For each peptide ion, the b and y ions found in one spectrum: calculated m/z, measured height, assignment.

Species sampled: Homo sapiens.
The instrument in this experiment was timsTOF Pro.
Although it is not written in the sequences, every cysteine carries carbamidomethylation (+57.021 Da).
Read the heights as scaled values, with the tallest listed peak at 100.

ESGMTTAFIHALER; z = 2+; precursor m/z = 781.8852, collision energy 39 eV
	[304.162,32] <y2>
	[488.283,73] <y4>
	[625.342,66] <y5>
	[825.345,100] <b8>
	[885.494,80] <y7>
	[956.531,42] <y8>
	[1057.579,18] <y9>
	[1158.627,55] <y10>

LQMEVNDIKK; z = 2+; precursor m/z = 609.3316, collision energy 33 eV
	[242.150,94] <b2>
	[275.208,100] <y2>
	[373.190,72] <b3>
	[388.292,46] <y3>
	[503.319,63] <y4>
	[601.301,54] <b5>
	[617.362,66] <y5>
	[716.430,79] <y6>
	[845.473,80] <y7>
	[976.513,68] <y8>
	[1104.572,59] <y9>

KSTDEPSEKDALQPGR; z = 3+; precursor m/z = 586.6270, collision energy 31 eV
	[329.193,61] <y3>
	[432.209,100] <b4>
	[442.751,91] <y8^2>
	[457.252,54] <y4>
	[507.272,69] <y9^2>
	[559.254,56] <b10^2>
	[561.251,29] <b5>
	[570.336,39] <y5>
	[594.773,73] <b11^2>
	[599.315,77] <y11^2>
	[641.373,24] <y6>
	[658.304,33] <b6>
	[663.836,51] <y12^2>
	[721.350,52] <y13^2>
	[745.336,59] <b7>
	[756.400,37] <y7>
	[771.873,95] <y14^2>
	[815.389,60] <y15^2>
	[874.379,52] <b8>
	[884.495,14] <y8>
	[1002.474,24] <b9>
	[1013.537,55] <y9>
	[1100.569,37] <y10>
	[1188.538,44] <b11>
	[1197.622,34] <y11>